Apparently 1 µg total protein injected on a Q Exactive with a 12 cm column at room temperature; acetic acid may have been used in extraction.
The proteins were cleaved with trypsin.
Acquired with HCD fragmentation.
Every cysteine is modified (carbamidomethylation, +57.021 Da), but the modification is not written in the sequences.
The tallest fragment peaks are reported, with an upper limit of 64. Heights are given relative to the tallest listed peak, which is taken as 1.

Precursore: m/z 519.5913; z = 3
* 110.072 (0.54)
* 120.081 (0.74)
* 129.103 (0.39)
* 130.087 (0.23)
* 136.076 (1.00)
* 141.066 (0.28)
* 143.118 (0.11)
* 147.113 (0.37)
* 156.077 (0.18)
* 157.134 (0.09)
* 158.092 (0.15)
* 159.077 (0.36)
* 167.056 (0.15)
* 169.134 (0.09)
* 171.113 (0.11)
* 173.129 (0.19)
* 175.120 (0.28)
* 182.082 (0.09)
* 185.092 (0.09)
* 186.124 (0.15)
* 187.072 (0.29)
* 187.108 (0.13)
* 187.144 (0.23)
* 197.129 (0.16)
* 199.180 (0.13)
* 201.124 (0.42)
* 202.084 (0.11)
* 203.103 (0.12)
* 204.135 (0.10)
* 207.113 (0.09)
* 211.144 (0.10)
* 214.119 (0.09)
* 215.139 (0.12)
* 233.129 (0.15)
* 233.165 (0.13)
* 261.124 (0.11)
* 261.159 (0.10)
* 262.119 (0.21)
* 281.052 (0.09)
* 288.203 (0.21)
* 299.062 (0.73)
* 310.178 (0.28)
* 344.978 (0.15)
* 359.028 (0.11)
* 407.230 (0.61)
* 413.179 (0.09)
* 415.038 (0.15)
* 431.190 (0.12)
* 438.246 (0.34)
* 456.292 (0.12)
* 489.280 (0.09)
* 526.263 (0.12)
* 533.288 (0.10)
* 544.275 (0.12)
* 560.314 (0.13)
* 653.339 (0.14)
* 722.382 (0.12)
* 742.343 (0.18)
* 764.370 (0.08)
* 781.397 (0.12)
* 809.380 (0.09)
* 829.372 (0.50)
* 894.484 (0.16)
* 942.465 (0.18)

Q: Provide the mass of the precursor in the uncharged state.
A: Multiplying (m/z − 1.00728) by 3 gives a neutral mass of 1555.752 Da.

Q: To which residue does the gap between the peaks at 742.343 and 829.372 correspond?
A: A residue mass of 87.032, that of serine (S), matches the observed gap of 87.029.

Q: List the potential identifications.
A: ASASNLAISGYDPYK
Match probability: 99%

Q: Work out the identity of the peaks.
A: 129.103 -> y1-H2O+ | 130.087 -> y1-NH3+ | 136.076 -> Imm-Y | 141.066 -> b2-H2O+ | 147.113 -> y1+ | 159.077 -> b2+ | 310.178 -> y2+ | 407.230 -> y3+ | 413.179 -> b5-H2O+ | 431.190 -> b5+ | 526.263 -> b6-H2O+ | 544.275 -> b6+ | 742.343 -> y6+ | 829.372 -> y7+ | 942.465 -> y8+

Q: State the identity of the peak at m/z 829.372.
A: Peak m/z 829.372 -> y7+: the last 7 residues (SGYDPYK), charge 1+.

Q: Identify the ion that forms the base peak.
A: m/z 136.076 is identified as Imm-Y, representing the immonium ion of tyrosine.

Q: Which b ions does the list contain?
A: b2, b5 and b6.